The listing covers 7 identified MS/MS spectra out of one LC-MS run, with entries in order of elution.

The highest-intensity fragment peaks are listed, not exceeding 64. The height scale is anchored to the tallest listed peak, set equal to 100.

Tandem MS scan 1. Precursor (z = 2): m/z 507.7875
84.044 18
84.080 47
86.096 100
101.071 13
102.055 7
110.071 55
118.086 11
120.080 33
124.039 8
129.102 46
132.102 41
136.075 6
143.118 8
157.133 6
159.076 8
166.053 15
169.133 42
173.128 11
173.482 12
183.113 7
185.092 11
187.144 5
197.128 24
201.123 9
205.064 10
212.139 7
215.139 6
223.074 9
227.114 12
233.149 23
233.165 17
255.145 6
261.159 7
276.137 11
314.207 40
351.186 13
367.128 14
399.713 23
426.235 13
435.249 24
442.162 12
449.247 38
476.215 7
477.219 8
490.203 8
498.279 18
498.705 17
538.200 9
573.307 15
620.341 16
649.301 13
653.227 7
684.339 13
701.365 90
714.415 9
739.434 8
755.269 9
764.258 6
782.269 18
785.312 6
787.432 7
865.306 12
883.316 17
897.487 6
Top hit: KM[Oxidation]PSLQPVV (98%)
Annotated peaks:
84.044 18 imm. Q-NH3
84.080 47 imm. K-NH3
86.096 100 imm. L/I
101.071 13 imm. Q
102.055 7 unknown
110.071 55 unknown
118.086 11 y1
120.080 33 unknown
124.039 8 unknown
129.102 46 unknown
132.102 41 unknown
136.075 6 unknown
143.118 8 unknown
157.133 6 unknown
159.076 8 unknown
166.053 15 unknown
169.133 42 unknown
173.128 11 unknown
173.482 12 unknown
183.113 7 unknown
185.092 11 unknown
187.144 5 unknown
197.128 24 unknown
201.123 9 unknown
205.064 10 unknown
212.139 7 b2-CH4SO
215.139 6 unknown
223.074 9 unknown
227.114 12 unknown
233.149 23 unknown
233.165 17 unknown
255.145 6 unknown
261.159 7 unknown
276.137 11 b2
314.207 40 y3
351.186 13 b6^2
367.128 14 unknown
399.713 23 b7^2
426.235 13 int(PSLQ)
435.249 24 unknown
442.162 12 unknown
449.247 38 b8^2
476.215 7 unknown
477.219 8 unknown
490.203 8 unknown
498.279 18 unknown
498.705 17 unknown
538.200 9 unknown
573.307 15 b5
620.341 16 unknown
649.301 13 unknown
653.227 7 unknown
684.339 13 b6-NH3
701.365 90 b6
714.415 9 unknown
739.434 8 y7
755.269 9 unknown
764.258 6 unknown
782.269 18 unknown
785.312 6 unknown
787.432 7 unknown
865.306 12 unknown
883.316 17 unknown
897.487 6 b8

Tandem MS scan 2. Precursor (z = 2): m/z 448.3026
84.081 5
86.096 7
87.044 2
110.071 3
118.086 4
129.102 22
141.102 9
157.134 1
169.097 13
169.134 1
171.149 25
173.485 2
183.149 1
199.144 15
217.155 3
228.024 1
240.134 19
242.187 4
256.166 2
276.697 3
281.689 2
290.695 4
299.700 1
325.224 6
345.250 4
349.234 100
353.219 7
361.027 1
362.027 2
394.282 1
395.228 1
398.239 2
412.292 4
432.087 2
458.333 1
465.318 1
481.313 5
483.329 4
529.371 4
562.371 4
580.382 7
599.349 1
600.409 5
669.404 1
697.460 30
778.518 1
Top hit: VVPAALKVV (99%)
Annotated peaks:
84.081 5 imm. K-NH3
86.096 7 imm. L/I
87.044 2 unknown
110.071 3 unknown
118.086 4 y1
129.102 22 unknown
141.102 9 int(PA-CO)
157.134 1 unknown
169.097 13 int(PA)
169.134 1 unknown
171.149 25 a2
173.485 2 unknown
183.149 1 unknown
199.144 15 b2
217.155 3 y2
228.024 1 unknown
240.134 19 int(PAA)
242.187 4 int(LK)
256.166 2 int(AAL)
276.697 3 unknown
281.689 2 unknown
290.695 4 unknown
299.700 1 unknown
325.224 6 unknown
345.250 4 y3
349.234 100 y7^2
353.219 7 int(PAAL)
361.027 1 unknown
362.027 2 unknown
394.282 1 unknown
395.228 1 unknown
398.239 2 unknown
412.292 4 int(ALKV)
432.087 2 unknown
458.333 1 y4
465.318 1 unknown
481.313 5 int(PAALK)
483.329 4 unknown
529.371 4 y5
562.371 4 unknown
580.382 7 int(PAALKV)
599.349 1 unknown
600.409 5 y6
669.404 1 unknown
697.460 30 y7
778.518 1 b8

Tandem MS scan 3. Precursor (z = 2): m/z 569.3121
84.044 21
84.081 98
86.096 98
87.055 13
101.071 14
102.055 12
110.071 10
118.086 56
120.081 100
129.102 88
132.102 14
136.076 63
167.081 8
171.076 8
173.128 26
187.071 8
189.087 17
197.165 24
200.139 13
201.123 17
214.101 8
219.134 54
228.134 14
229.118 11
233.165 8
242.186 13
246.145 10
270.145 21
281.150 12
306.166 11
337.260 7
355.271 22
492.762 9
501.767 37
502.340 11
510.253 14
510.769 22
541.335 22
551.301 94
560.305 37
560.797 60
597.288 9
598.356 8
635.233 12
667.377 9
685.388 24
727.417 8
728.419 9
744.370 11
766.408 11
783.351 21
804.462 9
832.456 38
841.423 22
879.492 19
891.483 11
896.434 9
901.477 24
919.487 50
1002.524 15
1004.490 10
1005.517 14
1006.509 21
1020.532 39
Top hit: KILGEGSFSTV (99%)
Annotated peaks:
84.044 21 imm. E-H2O
84.081 98 imm. K-NH3
86.096 98 imm. L/I
87.055 13 unknown
101.071 14 unknown
102.055 12 imm. E
110.071 10 unknown
118.086 56 y1
120.081 100 imm. F
129.102 88 unknown
132.102 14 unknown
136.076 63 unknown
167.081 8 unknown
171.076 8 int(ST-H2O)
173.128 26 unknown
187.071 8 int(GE)
189.087 17 int(ST)
197.165 24 unknown
200.139 13 unknown
201.123 17 y2-H2O
214.101 8 unknown
219.134 54 y2
228.134 14 unknown
229.118 11 unknown
233.165 8 unknown
242.186 13 b2
246.145 10 unknown
270.145 21 unknown
281.150 12 unknown
306.166 11 y3
337.260 7 b3-H2O
355.271 22 b3
492.762 9 unknown
501.767 37 b10-H2O^2
502.340 11 unknown
510.253 14 unknown
510.769 22 b10^2
541.335 22 b5
551.301 94 unknown
560.305 37 prec-H2O^2
560.797 60 prec-NH3^2
597.288 9 y6
598.356 8 b6
635.233 12 unknown
667.377 9 b7-H2O
685.388 24 b7
727.417 8 unknown
728.419 9 unknown
744.370 11 unknown
766.408 11 unknown
783.351 21 y8
804.462 9 a8
832.456 38 b8
841.423 22 unknown
879.492 19 unknown
891.483 11 unknown
896.434 9 y9
901.477 24 b9-H2O
919.487 50 b9
1002.524 15 b10-H2O
1004.490 10 unknown
1005.517 14 unknown
1006.509 21 unknown
1020.532 39 b10

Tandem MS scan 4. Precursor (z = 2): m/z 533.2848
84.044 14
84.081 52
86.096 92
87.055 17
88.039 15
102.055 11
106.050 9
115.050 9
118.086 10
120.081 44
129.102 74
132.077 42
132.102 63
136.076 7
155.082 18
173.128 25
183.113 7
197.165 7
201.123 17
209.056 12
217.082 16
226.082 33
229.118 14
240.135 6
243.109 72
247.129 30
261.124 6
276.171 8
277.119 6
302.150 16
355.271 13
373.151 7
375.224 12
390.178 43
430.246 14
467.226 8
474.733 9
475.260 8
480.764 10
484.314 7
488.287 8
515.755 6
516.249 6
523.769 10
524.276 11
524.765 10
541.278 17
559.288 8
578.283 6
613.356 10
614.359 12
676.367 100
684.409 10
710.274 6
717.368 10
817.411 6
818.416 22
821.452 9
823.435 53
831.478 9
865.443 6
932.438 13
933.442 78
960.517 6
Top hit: KVPYPVFES (90%)
Annotated peaks:
84.044 14 imm. E-H2O
84.081 52 imm. K-NH3
86.096 92 unknown
87.055 17 unknown
88.039 15 y1-H2O
102.055 11 imm. E
106.050 9 y1
115.050 9 unknown
118.086 10 unknown
120.081 44 imm. F
129.102 74 unknown
132.077 42 unknown
132.102 63 unknown
136.076 7 imm. Y
155.082 18 unknown
173.128 25 unknown
183.113 7 unknown
197.165 7 unknown
201.123 17 unknown
209.056 12 unknown
217.082 16 y2-H2O
226.082 33 unknown
229.118 14 unknown
240.135 6 unknown
243.109 72 unknown
247.129 30 unknown
261.124 6 unknown
276.171 8 unknown
277.119 6 unknown
302.150 16 unknown
355.271 13 unknown
373.151 7 unknown
375.224 12 unknown
390.178 43 unknown
430.246 14 unknown
467.226 8 unknown
474.733 9 unknown
475.260 8 unknown
480.764 10 b8^2
484.314 7 unknown
488.287 8 b4
515.755 6 unknown
516.249 6 unknown
523.769 10 unknown
524.276 11 prec-H2O^2
524.765 10 unknown
541.278 17 unknown
559.288 8 unknown
578.283 6 y5
613.356 10 unknown
614.359 12 unknown
676.367 100 unknown
684.409 10 b6
710.274 6 unknown
717.368 10 unknown
817.411 6 unknown
818.416 22 unknown
821.452 9 unknown
823.435 53 unknown
831.478 9 b7
865.443 6 unknown
932.438 13 unknown
933.442 78 unknown
960.517 6 b8
Likely also present: KLIEECTDL, 2+, precursor 532.27. Ions: y1 132.10, y2 247.13, b3 355.27, b4 484.31, b5 613.36, b7 817.41, b8 932.44

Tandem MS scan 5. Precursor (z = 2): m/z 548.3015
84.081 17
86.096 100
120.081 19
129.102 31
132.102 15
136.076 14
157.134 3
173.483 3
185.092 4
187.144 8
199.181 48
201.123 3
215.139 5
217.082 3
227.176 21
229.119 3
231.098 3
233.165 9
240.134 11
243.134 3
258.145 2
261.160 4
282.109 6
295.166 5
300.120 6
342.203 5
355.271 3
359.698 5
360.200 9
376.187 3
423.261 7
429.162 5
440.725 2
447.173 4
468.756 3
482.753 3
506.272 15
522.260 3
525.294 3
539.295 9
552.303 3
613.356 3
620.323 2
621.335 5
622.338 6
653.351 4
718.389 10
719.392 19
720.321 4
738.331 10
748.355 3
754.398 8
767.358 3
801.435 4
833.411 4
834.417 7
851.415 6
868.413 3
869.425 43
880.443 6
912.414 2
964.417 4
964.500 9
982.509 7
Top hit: LLDTTEKYL (99%)
Annotated peaks:
84.081 17 imm. K-NH3
86.096 100 imm. L/I
120.081 19 unknown
129.102 31 unknown
132.102 15 y1
136.076 14 imm. Y
157.134 3 unknown
173.483 3 unknown
185.092 4 unknown
187.144 8 unknown
199.181 48 a2
201.123 3 int(LD-CO)
215.139 5 unknown
217.082 3 int(DT)
227.176 21 b2
229.119 3 int(LD)
231.098 3 int(TE)
233.165 9 unknown
240.134 11 int(EK-H2O)
243.134 3 unknown
258.145 2 int(EK)
261.160 4 unknown
282.109 6 unknown
295.166 5 y2
300.120 6 unknown
342.203 5 b3
355.271 3 unknown
359.698 5 unknown
360.200 9 unknown
376.187 3 unknown
423.261 7 y3
429.162 5 unknown
440.725 2 unknown
447.173 4 int(DTTE)
468.756 3 unknown
482.753 3 b8^2
506.272 15 unknown
522.260 3 unknown
525.294 3 unknown
539.295 9 prec-H2O^2
552.303 3 y4
613.356 3 unknown
620.323 2 unknown
621.335 5 unknown
622.338 6 unknown
653.351 4 y5
718.389 10 unknown
719.392 19 unknown
720.321 4 unknown
738.331 10 unknown
748.355 3 unknown
754.398 8 y6
767.358 3 unknown
801.435 4 b7
833.411 4 unknown
834.417 7 unknown
851.415 6 y7-H2O
868.413 3 unknown
869.425 43 y7
880.443 6 unknown
912.414 2 unknown
964.417 4 unknown
964.500 9 b8
982.509 7 y8

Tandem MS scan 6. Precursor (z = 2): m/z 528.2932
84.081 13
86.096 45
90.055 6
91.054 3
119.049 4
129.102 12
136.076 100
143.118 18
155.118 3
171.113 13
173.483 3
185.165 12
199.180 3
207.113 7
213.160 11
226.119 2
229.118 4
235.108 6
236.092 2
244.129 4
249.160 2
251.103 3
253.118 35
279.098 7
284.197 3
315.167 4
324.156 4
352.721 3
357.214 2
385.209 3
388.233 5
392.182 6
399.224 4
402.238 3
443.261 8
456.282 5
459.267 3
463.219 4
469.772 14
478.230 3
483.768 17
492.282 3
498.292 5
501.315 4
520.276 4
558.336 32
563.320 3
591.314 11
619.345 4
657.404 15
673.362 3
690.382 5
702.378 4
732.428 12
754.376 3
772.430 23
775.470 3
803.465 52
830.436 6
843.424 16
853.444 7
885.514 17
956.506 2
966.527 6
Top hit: VLKDYIAYA (99%)
Annotated peaks:
84.081 13 imm. K-NH3
86.096 45 imm. L/I
90.055 6 y1
91.054 3 unknown
119.049 4 unknown
129.102 12 unknown
136.076 100 imm. Y
143.118 18 unknown
155.118 3 unknown
171.113 13 unknown
173.483 3 unknown
185.165 12 a2
199.180 3 unknown
207.113 7 unknown
213.160 11 b2
226.119 2 unknown
229.118 4 unknown
235.108 6 y2-H2O
236.092 2 unknown
244.129 4 int(KD)
249.160 2 unknown
251.103 3 int(DY-CO)
253.118 35 y2
279.098 7 int(DY)
284.197 3 unknown
315.167 4 unknown
324.156 4 y3
352.721 3 unknown
357.214 2 int(LKD)
385.209 3 unknown
388.233 5 unknown
392.182 6 int(DYI)
399.224 4 unknown
402.238 3 b7^2
443.261 8 unknown
456.282 5 b4
459.267 3 unknown
463.219 4 int(DYIA)
469.772 14 unknown
478.230 3 unknown
483.768 17 b8^2
492.282 3 unknown
498.292 5 unknown
501.315 4 unknown
520.276 4 int(LKDY)
558.336 32 unknown
563.320 3 unknown
591.314 11 unknown
619.345 4 b5
657.404 15 unknown
673.362 3 unknown
690.382 5 unknown
702.378 4 unknown
732.428 12 b6
754.376 3 unknown
772.430 23 unknown
775.470 3 a7
803.465 52 b7
830.436 6 unknown
843.424 16 y7
853.444 7 unknown
885.514 17 unknown
956.506 2 y8
966.527 6 b8

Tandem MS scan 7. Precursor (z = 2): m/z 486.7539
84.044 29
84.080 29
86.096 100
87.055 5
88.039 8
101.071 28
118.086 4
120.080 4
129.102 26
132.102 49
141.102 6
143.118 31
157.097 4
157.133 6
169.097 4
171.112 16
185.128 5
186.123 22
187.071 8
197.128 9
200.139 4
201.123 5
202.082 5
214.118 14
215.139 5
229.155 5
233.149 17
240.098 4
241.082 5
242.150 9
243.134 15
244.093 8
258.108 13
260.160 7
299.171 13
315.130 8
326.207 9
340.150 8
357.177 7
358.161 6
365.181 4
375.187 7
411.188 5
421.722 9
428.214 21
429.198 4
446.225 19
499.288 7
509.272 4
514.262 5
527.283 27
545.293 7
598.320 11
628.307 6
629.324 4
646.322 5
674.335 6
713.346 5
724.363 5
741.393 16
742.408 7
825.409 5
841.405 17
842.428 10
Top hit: GLQEVADQL (99%)
Annotated peaks:
84.044 29 imm. E-H2O
84.080 29 unknown
86.096 100 imm. L/I
87.055 5 unknown
88.039 8 imm. D
101.071 28 imm. Q
118.086 4 unknown
120.080 4 unknown
129.102 26 unknown
132.102 49 y1
141.102 6 unknown
143.118 31 a2
157.097 4 unknown
157.133 6 unknown
169.097 4 unknown
171.112 16 b2
185.128 5 unknown
186.123 22 unknown
187.071 8 int(AD)
197.128 9 unknown
200.139 4 unknown
201.123 5 unknown
202.082 5 unknown
214.118 14 unknown
215.139 5 unknown
229.155 5 unknown
233.149 17 unknown
240.098 4 int(QE-H2O)
241.082 5 unknown
242.150 9 y2-H2O
243.134 15 y2-NH3
244.093 8 int(DQ)
258.108 13 int(QE)
260.160 7 y2
299.171 13 b3
315.130 8 int(ADQ)
326.207 9 unknown
340.150 8 unknown
357.177 7 y3-H2O
358.161 6 y3-NH3
365.181 4 unknown
375.187 7 y3
411.188 5 b4-NH3
421.722 9 unknown
428.214 21 b4
429.198 4 y4-NH3
446.225 19 y4
499.288 7 a5
509.272 4 b5-H2O
514.262 5 unknown
527.283 27 b5
545.293 7 y5
598.320 11 b6
628.307 6 unknown
629.324 4 unknown
646.322 5 unknown
674.335 6 y6
713.346 5 b7
724.363 5 unknown
741.393 16 unknown
742.408 7 unknown
825.409 5 unknown
841.405 17 b8
842.428 10 unknown

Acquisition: The sample under study is from Homo sapiens. Sample details: run type: fraction series; strain: SK-N-MC expressing HLA-A*02:01; material: cells; health: Ewing sarcoma; treatment: interferon gamma; dose: 100 IU/mL; time: 24 h; extract: HLA class I peptides (bb7.2 immunoprecipitation); fraction: 10. Sample preparation did not include digestion with a protease. Run on Orbitrap Fusion, fragmented with HCD.